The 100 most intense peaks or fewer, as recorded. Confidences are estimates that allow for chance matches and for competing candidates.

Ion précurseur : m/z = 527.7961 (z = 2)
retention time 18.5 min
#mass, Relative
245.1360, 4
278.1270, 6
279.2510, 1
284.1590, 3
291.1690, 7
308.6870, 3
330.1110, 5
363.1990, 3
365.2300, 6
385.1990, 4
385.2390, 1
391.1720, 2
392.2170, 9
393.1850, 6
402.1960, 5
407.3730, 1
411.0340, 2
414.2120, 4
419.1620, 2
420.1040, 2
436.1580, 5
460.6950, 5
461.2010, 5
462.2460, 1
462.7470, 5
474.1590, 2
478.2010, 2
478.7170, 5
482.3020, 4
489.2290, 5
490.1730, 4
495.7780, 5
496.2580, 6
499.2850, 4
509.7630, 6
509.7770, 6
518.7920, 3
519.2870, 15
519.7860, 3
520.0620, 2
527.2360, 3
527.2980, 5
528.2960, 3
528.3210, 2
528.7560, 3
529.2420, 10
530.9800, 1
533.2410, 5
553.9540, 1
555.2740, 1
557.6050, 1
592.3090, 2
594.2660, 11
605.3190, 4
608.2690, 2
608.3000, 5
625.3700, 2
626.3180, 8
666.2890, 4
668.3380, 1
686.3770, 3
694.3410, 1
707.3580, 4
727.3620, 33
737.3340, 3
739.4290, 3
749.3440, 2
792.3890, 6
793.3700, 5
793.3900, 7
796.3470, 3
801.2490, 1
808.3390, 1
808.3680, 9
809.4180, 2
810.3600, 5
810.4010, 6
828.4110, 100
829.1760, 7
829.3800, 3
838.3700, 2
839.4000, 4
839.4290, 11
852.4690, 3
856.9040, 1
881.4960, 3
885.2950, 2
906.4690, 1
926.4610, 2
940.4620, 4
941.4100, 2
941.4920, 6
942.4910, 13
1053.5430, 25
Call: ILTTAYTGSK
Certainty: very high, 99%
Modifications: none | Error: +6.7 ppm | Intensity explained: 39% | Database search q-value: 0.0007
Peak assignments: 291.1690 y3, 392.2170 y4, 462.2460 y9-H2O²⁺, 462.7470 y9-NH3²⁺, 482.3020 b5-H2O, 518.7920 parent-H2O²⁺, 519.2870 parent-NH3²⁺, 519.7860 parent-NH3²⁺ 13C, 555.2740 y5, 608.3000 y6-H2O, 626.3180 y6, 727.3620 y7, 810.4010 y8-H2O, 828.4110 y8, 941.4920 y9

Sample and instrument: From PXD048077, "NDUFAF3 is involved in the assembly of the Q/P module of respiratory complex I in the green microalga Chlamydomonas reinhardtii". Source organism: Chlamydomonas reinhardtii. Recorded for this sample: material: purified mitochondria; extract: immunoprecipitation eluate. Digestion enzyme: trypsin. Instrument of acquisition: Q Exactive.